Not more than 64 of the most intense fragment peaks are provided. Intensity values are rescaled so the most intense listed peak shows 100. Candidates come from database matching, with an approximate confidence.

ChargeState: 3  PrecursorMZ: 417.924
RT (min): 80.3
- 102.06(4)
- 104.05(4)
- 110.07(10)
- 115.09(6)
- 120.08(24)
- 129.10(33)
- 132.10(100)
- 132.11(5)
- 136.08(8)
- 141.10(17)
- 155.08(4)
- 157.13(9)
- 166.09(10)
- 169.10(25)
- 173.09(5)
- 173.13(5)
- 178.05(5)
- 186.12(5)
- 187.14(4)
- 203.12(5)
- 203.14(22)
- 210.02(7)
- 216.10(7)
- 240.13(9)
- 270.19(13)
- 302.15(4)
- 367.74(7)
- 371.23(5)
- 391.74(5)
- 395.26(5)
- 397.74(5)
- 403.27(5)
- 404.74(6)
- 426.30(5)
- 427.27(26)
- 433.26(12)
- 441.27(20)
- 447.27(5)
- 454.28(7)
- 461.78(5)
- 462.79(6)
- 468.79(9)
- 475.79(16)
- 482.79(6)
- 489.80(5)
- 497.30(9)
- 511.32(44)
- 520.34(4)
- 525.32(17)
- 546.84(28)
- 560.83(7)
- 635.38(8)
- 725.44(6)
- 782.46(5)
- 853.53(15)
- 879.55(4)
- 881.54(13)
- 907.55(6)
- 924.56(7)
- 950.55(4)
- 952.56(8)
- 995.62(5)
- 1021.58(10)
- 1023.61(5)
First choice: RLPKMVGVPAAL, 99%
Elemental formula: C57H102N16O13S | Protein: Trifunctional enzyme subunit alpha, mitochondrial (HADHA, P40939) | Taxon: Homo sapiens | Measured neutral mass: 1250.750 Da
Peak labels: 132.10 (y(1)); 203.14 (y(2)); 371.23 (y(4)); 270.19 (b(2)); 725.44 (b(6)); 782.46 (b(7)); 391.74 (b(7)++); 881.54 (b(8)); 441.27 (b(8)++); 489.80 (b(9)++); 525.32 (b(10)++); 560.83 (b(11)++); 240.13 (PAA internal); 104.05 (imm. M)

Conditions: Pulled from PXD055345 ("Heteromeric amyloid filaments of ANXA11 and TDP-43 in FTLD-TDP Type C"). Derived from Homo sapiens. Sample conditions: material: prefrontal cortex, sarkosyl-insoluble filament extract; clinical group: FTLD-TDP type C; extract: sarkosyl-insoluble, chymotrypsin digest; fraction: 4. Peptides were produced with chymotrypsin as the protease. Tandem mass spectra were obtained on Q Exactive Plus by means of HCD fragmentation.